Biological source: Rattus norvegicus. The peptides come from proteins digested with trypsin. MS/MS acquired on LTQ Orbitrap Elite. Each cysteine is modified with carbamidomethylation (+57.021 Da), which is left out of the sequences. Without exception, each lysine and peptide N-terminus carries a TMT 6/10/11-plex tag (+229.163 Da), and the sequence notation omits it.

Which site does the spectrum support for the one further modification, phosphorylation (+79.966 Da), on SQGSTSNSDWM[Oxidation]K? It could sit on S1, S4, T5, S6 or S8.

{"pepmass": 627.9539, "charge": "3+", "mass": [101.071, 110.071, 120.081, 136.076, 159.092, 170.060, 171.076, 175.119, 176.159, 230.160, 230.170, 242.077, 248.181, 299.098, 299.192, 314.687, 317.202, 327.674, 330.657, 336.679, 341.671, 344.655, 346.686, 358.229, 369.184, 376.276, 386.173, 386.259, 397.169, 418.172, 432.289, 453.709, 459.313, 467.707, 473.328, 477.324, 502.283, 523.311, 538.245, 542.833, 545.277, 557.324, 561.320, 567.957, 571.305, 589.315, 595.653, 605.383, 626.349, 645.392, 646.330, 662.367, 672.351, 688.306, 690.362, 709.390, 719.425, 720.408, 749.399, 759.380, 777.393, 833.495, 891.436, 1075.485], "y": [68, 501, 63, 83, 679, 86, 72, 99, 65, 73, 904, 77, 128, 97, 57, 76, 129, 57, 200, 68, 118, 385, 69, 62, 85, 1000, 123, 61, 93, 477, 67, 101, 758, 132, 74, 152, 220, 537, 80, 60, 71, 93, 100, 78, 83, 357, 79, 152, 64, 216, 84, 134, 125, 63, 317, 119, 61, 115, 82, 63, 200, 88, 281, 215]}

The site of modification is S8; the peptide is SQGSTSNS[Phospho]DWM[Oxidation]K. Compatible with b6 at 777.393 and b7 at 891.436: S8. Not compatible: S6. With the modification on S8 there is a fit to b5 at 690.362, b6 at 777.393 and b7 at 891.436; with it on T5 there is not. Agreement with b4 at 589.315, b5 at 690.362 and b7 at 891.436 is found for S8 but not for S4.

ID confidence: 0.99
Annotation: 376.276: y1; 523.311: y2; 709.390: y3; 317.202: b1; 502.283: b3; 589.315: b4; 690.362: b5; 777.393: b6; 891.436: b7; 459.313: y2-CH4SO; 645.392: y3-CH4SO; 346.686: y3-NH3 2+; 571.305: b4-H2O; 672.351: b5-H2O; 759.380: b6-H2O; 1075.485: b9-H3PO4; 561.320: a4; 662.367: a5; 749.399: a6; 101.071: Q immonium; 159.092: W immonium; 230.170: whole tag